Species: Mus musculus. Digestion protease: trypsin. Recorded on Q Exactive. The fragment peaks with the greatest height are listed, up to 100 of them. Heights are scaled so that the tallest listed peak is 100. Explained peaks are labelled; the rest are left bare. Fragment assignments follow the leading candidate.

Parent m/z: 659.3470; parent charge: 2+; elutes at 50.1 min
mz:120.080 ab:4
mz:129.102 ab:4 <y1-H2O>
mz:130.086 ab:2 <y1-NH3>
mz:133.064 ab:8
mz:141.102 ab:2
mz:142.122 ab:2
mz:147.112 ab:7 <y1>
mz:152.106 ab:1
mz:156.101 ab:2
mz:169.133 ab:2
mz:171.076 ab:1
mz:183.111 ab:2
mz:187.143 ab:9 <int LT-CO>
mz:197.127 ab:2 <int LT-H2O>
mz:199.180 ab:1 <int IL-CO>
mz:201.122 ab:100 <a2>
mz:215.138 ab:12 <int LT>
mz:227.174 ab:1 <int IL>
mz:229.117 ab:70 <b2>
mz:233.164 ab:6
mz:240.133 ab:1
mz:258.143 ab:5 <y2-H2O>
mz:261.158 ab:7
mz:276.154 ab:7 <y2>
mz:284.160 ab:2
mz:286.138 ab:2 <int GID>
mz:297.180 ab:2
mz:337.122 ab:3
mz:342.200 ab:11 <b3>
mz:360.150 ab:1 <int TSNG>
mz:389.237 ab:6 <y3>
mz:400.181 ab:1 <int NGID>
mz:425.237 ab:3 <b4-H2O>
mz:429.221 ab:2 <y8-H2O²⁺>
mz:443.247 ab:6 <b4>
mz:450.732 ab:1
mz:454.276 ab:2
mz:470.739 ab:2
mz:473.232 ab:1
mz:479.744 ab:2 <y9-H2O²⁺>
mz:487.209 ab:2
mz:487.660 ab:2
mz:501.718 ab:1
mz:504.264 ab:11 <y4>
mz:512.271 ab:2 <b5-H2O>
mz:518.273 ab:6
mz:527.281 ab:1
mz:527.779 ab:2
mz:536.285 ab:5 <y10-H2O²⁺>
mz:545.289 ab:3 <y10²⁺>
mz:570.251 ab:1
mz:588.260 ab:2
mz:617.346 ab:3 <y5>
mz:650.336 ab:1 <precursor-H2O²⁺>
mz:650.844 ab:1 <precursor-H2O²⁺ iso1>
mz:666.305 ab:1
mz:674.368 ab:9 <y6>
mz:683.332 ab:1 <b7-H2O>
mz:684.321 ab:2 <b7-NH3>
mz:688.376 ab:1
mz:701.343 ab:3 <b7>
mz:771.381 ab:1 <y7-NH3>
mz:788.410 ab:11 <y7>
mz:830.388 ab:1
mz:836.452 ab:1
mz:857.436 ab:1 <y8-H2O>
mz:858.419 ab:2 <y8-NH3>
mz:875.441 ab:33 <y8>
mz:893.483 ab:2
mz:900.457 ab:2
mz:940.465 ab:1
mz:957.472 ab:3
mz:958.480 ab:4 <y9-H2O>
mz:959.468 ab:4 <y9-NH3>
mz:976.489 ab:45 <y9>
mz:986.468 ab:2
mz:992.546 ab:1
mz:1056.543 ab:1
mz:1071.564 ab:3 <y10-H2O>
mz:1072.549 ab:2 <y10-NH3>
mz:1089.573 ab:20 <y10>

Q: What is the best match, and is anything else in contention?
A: DILTSNGIDIEK
Confidence in the match: very strong
Not ruled out: none
Probably mixed in: FLVGPDGIPVM[Oxidation]R (2+), giving 261.158 = b2 | 518.273 = y4 | 688.376 = y6 | 900.457 = y8 | 957.472 = y9 | 1056.543 = y10